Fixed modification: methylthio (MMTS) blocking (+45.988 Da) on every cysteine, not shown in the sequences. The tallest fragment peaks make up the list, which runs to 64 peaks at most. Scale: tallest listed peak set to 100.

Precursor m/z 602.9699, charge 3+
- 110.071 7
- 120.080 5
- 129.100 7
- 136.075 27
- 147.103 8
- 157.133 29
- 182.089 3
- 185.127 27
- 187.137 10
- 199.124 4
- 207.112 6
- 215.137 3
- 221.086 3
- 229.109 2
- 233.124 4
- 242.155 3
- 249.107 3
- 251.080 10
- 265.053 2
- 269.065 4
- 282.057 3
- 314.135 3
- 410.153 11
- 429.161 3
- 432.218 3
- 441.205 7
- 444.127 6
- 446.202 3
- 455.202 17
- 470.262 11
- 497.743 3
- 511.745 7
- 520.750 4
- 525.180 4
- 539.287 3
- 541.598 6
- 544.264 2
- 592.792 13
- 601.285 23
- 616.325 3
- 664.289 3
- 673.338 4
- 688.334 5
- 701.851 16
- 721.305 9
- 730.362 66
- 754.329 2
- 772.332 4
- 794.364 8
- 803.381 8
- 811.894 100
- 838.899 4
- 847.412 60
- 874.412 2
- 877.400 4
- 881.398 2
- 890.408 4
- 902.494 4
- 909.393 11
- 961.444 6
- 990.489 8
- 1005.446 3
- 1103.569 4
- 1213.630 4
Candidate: IAYGGNQILRPVDNCK
How sure: high
Not ruled out: none
Molecular formula: C77H127N23O23S2
Theoretical neutral mass: 1805.8917 Da
Precursor error: -2.1 ppm
Matched intensity: 61%
Taxon: Heligmosomoides polygyrus
Peak identities:
- 110.071 7 [none]
- 120.080 5 [none]
- 129.100 7 [none]
- 136.075 27 [imm. Y]
- 147.103 8 [none]
- 157.133 29 [a2]
- 182.089 3 [none]
- 185.127 27 [b2]
- 187.137 10 [none]
- 199.124 4 [none]
- 207.112 6 [none]
- 215.137 3 [none]
- 221.086 3 [none]
- 229.109 2 [none]
- 233.124 4 [none]
- 242.155 3 [none]
- 249.107 3 [none]
- 251.080 10 [none]
- 265.053 2 [none]
- 269.065 4 [none]
- 282.057 3 [none]
- 314.135 3 [none]
- 410.153 11 [y3]
- 429.161 3 [none]
- 432.218 3 [none]
- 441.205 7 [none]
- 444.127 6 [none]
- 446.202 3 [none]
- 455.202 17 [none]
- 470.262 11 [none]
- 497.743 3 [none]
- 511.745 7 [none]
- 520.750 4 [none]
- 525.180 4 [y4]
- 539.287 3 [none]
- 541.598 6 [y14 3+]
- 544.264 2 [none]
- 592.792 13 [none]
- 601.285 23 [none]
- 616.325 3 [y10 2+]
- 664.289 3 [none]
- 673.338 4 [y11 2+]
- 688.334 5 [none]
- 701.851 16 [y12 2+]
- 721.305 9 [y6]
- 730.362 66 [y13 2+]
- 754.329 2 [none]
- 772.332 4 [none]
- 794.364 8 [none]
- 803.381 8 [y14-NH3 2+]
- 811.894 100 [y14 2+]
- 838.899 4 [y15-NH3 2+]
- 847.412 60 [y15 2+]
- 874.412 2 [none]
- 877.400 4 [y7]
- 881.398 2 [none]
- 890.408 4 [none]
- 902.494 4 [none]
- 909.393 11 [none]
- 961.444 6 [none]
- 990.489 8 [y8]
- 1005.446 3 [none]
- 1103.569 4 [y9]
- 1213.630 4 [y10-H2O]

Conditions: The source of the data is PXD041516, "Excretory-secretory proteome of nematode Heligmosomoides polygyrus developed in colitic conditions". organism=Heligmosomoides polygyrus bakeri. The peptides come from proteins digested with trypsin. What were the spectra measured on? LTQ Orbitrap Elite.